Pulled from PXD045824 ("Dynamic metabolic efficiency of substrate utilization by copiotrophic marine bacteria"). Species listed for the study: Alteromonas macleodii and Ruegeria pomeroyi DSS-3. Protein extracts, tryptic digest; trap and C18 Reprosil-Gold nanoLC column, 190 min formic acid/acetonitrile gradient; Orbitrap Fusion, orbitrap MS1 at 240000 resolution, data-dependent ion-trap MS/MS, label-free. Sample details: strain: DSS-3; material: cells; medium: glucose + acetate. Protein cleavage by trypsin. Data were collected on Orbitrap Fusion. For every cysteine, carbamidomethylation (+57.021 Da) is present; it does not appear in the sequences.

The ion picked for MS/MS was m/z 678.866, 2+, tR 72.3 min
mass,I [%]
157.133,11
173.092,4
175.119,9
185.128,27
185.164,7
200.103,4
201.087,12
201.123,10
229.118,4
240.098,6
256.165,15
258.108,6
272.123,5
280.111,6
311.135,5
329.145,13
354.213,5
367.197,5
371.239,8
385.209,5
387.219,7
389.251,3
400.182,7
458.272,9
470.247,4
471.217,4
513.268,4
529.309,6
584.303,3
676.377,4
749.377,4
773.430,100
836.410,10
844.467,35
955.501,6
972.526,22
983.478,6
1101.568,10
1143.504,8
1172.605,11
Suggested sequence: LAAEQAPFASPVR
Reliability: likely
Other candidates: IAAEQAPFASPVR - unlikely
Measured neutral mass: 1355.717 Da
Assigned peaks for the leading candidate:
mz,ion
175.119,y1
371.239,y3
458.272,y4
529.309,y5
676.377,y6
773.430,y7
387.219,y7^2
844.467,y8
972.526,y9
1101.568,y10
1172.605,y11
185.128,b2
256.165,b3
385.209,b4
513.268,b5
584.303,b6
354.213,y3-17
955.501,y9-17
367.197,b4-18
157.133,a2
173.092,internal AE-28
200.103,internal QA
201.087,internal AE
240.098,internal EQ-18
258.108,internal EQ
272.123,internal AAE
311.135,internal AEQ-18
329.145,internal AEQ
400.182,internal AAEQ